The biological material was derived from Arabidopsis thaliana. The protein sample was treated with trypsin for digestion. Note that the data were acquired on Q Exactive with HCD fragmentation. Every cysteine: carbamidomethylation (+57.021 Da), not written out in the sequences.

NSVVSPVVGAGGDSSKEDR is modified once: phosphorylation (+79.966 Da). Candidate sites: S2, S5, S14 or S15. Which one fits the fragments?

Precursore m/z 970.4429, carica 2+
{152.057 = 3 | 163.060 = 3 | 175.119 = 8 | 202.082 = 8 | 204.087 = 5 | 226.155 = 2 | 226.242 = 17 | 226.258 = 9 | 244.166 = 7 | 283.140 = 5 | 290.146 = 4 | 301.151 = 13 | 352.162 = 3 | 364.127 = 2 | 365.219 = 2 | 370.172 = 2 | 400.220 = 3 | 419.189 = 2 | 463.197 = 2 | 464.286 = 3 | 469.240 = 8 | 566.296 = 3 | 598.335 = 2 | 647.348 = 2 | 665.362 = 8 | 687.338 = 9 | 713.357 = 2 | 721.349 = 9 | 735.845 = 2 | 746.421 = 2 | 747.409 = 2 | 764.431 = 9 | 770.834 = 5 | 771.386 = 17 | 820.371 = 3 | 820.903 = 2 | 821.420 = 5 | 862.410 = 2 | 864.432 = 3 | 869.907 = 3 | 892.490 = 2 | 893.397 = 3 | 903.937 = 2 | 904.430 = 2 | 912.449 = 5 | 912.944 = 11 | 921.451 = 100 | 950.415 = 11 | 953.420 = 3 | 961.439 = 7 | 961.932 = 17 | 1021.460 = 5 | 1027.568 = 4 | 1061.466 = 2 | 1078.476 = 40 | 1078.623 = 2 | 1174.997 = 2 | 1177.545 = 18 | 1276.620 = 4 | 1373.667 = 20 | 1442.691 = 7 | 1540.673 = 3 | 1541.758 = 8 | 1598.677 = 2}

Looking at b2 at 202.082, b3 at 301.151 and y15²⁺ at 770.834, the match is with S5, not with S2. For y11 at 1078.476, y12 at 1177.545 and y14 at 1373.667, S5 gives a match and placement on S14 gives none. Modification at S5 explains y11 at 1078.476, y12 at 1177.545 and y14 at 1373.667; modification at S15 does not. The peptide is NSVVS(+79.97)PVVGAGGDSSKEDR, with the modification on S5.

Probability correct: 0.99
Peak assignments: {"921.451": "p-H3PO4²⁺", "1078.476": "y11", "1373.667": "y14", "1177.545": "y12", "961.932": "p-NH3²⁺", "771.386": "y16-H3PO4²⁺", "301.151": "b3", "950.415": "y9", "764.431": "b8-H3PO4", "721.349": "y6", "687.338": "y14²⁺", "665.362": "b7-H3PO4", "1541.758": "y16-H3PO4", "175.119": "y1", "469.240": "b5-H3PO4", "202.082": "b2", "1442.691": "y15-H3PO4", "961.439": "p-H2O²⁺", "770.834": "y15²⁺", "1021.460": "y10", "283.140": "b3-H2O", "290.146": "y2", "1276.620": "y13", "566.296": "b6-H3PO4", "820.371": "y16²⁺", "869.907": "y17²⁺", "893.397": "y8", "400.220": "b4", "1540.673": "y15", "864.432": "y18-H3PO4²⁺", "862.410": "b8", "419.189": "y3", "364.127": "internal VS(+79.97)P", "463.197": "internal VVS(+79.97)P", "892.490": "b10-H3PO4"}